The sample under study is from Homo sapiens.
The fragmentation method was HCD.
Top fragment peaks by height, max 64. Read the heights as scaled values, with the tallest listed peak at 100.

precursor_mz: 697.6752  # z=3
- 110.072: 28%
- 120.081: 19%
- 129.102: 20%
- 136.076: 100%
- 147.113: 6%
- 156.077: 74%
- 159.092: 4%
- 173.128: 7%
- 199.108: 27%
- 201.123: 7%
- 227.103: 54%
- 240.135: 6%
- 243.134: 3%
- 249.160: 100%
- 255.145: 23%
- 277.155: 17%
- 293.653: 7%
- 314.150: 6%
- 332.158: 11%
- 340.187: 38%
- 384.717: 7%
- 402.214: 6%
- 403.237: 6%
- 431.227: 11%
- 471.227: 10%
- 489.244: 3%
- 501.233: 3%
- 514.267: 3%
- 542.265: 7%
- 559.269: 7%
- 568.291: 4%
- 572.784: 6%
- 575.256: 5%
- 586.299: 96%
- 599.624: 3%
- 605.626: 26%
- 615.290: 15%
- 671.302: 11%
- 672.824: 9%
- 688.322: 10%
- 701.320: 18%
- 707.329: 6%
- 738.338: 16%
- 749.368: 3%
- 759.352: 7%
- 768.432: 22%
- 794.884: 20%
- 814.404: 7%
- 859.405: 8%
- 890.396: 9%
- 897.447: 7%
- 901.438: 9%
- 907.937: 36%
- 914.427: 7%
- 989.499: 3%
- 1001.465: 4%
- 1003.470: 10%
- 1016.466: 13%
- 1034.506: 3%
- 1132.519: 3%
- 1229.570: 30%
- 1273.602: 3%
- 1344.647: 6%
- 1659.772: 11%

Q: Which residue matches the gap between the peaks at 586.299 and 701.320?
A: It works out to 115.021, which fits aspartate (D) (residue mass 115.027).

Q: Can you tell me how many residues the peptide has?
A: Residues: 18.

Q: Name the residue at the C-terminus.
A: H, histidine.

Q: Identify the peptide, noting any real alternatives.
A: YLPELMAEKDSLDPSFVH
Match confidence: very strong, 99%

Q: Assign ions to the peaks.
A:
| m/z | ion |
|---|---|
| 249.160 | a2 |
| 136.076 | imm(Y) |
| 586.299 | y5 |
| 156.077 | y1 |
| 227.103 | int PE |
| 340.187 | int LPE |
| 907.937 | y16++ |
| 110.072 | imm(H) |
| 199.108 | int PE-CO |
| 605.626 | y16+++ |
| 255.145 | y2 |
| 794.884 | y14++ |
| 120.081 | imm(F) |
| 701.320 | y6 |
| 277.155 | b2 |
| 738.338 | y13++ |
| 1016.466 | y9 |
| 431.227 | int PSFV |
| 332.158 | int PSF |
| 671.302 | int PELMAE |
| 471.227 | y4-H2O |
| 672.824 | y12++ |
| 901.438 | y8 |
| 859.405 | y15++ |
| 814.404 | y7 |
| 542.265 | int PELMA |
| 173.128 | int SL-CO |
| 293.653 | y5++ |
| 201.123 | int SL |
| 402.214 | y3 |
| 572.784 | y10++ |
| 1344.647 | y12 |
| 314.150 | int PSF-H2O |
| 568.291 | y5-H2O |
| 489.244 | y4 |
| 243.134 | int EL |
| 1273.602 | y11 |